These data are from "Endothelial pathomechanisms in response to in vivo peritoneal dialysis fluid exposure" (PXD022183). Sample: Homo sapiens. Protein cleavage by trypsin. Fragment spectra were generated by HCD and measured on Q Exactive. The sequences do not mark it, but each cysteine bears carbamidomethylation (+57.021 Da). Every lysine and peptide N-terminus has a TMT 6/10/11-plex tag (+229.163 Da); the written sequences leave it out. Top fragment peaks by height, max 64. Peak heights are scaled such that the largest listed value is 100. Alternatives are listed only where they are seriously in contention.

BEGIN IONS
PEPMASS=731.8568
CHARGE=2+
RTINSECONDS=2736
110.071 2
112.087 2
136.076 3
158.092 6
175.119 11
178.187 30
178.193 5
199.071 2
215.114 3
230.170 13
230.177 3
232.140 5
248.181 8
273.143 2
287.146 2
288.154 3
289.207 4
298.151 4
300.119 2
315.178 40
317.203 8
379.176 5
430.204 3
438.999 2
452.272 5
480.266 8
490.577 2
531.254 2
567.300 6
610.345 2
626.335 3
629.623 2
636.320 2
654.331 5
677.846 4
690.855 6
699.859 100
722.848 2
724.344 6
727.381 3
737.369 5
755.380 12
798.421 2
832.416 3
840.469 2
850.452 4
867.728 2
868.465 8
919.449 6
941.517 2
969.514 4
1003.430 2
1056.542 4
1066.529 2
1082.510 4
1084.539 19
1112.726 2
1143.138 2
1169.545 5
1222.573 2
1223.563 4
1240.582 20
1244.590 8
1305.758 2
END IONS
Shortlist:
1. SYSSTLTDM(+15.99)GR (prob. 99%)
Modified residues: oxidation on M9
Intensity explained: 70%
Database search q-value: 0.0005
From protein: Sorbin and SH3 domain-containing protein 2 (SORBS2, O94875)
Stretches of unproven order: none
Annotated peaks: 112.087 -> Imm-R-NH3, 136.076 -> Imm-Y, 158.092 -> y(1)-NH3, 175.119 -> y(1), 215.114 -> y(2)-NH3, 230.170 -> cleaved tag, 232.140 -> y(2), 289.207 -> a(1), 315.178 -> y(3)-CH4SO, 317.203 -> b(1), 379.176 -> y(3), 430.204 -> y(4)-CH4SO, 452.272 -> a(2), 480.266 -> b(2), 531.254 -> y(5)-CH4SO, 567.300 -> b(3), 626.335 -> a(4), 636.320 -> b(4)-H2O, 654.331 -> b(4), 699.859 -> prec-CH4SO++, 722.848 -> prec-H2O++, 727.381 -> a(5), 737.369 -> b(5)-H2O, 755.380 -> b(5), 832.416 -> y(8)-CH4SO, 840.469 -> a(6), 850.452 -> b(6)-H2O, 868.465 -> b(6), 919.449 -> y(9)-CH4SO, 941.517 -> a(7), 969.514 -> b(7), 1056.542 -> a(8), 1066.529 -> b(8)-H2O, 1082.510 -> y(10)-CH4SO, 1084.539 -> b(8)